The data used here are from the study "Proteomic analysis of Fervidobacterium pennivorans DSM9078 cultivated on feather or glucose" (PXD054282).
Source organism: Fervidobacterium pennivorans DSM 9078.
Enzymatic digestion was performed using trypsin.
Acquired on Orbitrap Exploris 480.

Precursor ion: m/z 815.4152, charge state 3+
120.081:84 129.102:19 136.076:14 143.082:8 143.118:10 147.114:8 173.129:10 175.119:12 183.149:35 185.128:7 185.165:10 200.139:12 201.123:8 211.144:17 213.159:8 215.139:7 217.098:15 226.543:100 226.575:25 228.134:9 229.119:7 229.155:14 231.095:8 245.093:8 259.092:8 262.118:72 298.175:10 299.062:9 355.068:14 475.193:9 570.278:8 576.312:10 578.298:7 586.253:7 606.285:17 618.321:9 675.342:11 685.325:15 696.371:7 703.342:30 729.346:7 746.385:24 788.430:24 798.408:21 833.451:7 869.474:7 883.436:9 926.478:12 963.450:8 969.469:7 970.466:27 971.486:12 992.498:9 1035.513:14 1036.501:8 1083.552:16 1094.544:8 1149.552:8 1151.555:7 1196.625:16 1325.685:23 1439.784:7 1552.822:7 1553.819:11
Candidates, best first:
  FNISMDALNIEILSHSEQLNR (confidence 99%)
PTMs: none | Molecular formula: C105H170N30O35S | Calculated monoisotopic mass: 2443.2166 Da | Precursor mass error: +2.9 ppm | Matched intensity: 35% | Cleavages seen: 12 of 20 | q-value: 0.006 | Taxon: Fervidobacterium pennivorans | Order taken from the database: F1-N2, S4-M5, D6-A7, N9-I10, S16-N20
Assigned peaks: immonium F at 120.081 | y1 at 175.119 | b2-NH3 at 245.093 | b2 at 262.118 | y6-NH3 at 729.346 | y6 at 746.385 | y14^2 at 833.451 | y7 at 883.436 | y16^2 at 926.478 | y8 at 970.466 | y18^2 at 1035.513 | y9 at 1083.552 | y10 at 1196.625 | y11 at 1325.685 | y13 at 1552.822 | y13 iso1 at 1553.819